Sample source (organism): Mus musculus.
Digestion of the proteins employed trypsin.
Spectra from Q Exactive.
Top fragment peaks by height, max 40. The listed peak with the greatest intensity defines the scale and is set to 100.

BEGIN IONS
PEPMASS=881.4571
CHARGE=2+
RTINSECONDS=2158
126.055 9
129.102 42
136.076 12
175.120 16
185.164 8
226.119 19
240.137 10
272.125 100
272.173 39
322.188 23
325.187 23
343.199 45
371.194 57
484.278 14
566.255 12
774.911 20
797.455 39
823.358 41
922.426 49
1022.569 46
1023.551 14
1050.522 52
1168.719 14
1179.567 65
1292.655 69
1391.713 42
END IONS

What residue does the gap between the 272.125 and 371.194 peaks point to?
The peaks are 99.069 apart, matching valine (V) with residue mass 99.068.

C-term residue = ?
Arginine (R).

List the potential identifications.
1. VDGVVLEKVQEDEFR: secure, 99%

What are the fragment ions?
175.12 y1; 322.19 y2; 566.26 y4; 823.36 y6; 922.43 y7; 1050.52 y8; 1179.57 y9; 1292.66 y10; 1391.71 y11; 272.13 b3; 371.19 b4; 343.20 a4